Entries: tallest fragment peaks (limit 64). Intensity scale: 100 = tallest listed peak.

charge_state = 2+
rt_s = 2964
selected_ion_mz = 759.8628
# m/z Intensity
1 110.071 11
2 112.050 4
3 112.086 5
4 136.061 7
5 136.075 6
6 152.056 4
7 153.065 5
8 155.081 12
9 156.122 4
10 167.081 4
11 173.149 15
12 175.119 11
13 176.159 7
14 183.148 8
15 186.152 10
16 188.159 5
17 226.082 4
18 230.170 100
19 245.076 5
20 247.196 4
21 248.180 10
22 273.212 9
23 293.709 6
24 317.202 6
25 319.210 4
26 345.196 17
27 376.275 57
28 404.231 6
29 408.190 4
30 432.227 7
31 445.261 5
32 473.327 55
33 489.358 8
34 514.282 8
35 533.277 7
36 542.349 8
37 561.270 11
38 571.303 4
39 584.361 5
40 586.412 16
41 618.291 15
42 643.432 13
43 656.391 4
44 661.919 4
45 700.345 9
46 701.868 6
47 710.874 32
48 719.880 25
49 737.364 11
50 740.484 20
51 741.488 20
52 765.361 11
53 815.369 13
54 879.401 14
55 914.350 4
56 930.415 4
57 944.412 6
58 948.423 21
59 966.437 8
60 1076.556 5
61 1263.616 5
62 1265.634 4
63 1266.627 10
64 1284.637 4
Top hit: [+229.1629]-DSEGFNS[+79.9663]PK[+229.1629]
Certainty: near certain, 99%
Competing matches: none found
Elemental formula: C57[13C]8H102N13[15N]2O24P | Calculated monoisotopic mass: 1517.7169 Da | Share of listed intensity explained: 52% | Protein: Centriolar coiled-coil protein of 110 kDa (CCP110, O43303) | Residues: 164-172 | Protein's organism: Homo sapiens | Observed mass: 1517.711 Da | Residues the ladder does not order: none
Matched peaks:
376.275 y(1)
473.327 y(2)
345.196 b(1)
432.227 b(2)
561.270 b(3)
618.291 b(4)
765.361 b(5)
879.401 b(6)
542.349 y(3)-H3PO4
656.391 y(4)-H3PO4
1076.556 y(8)-H3PO4
948.423 b(7)-H3PO4
317.202 a(1)
404.231 a(2)
533.277 a(3)
737.364 a(5)
710.874 precursor-H3PO4(2+)
230.170 whole tag

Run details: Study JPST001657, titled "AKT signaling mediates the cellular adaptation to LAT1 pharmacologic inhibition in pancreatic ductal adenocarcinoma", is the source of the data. Biological source: Homo sapiens. The sample was digested using trypsin. Spectra from Q Exactive.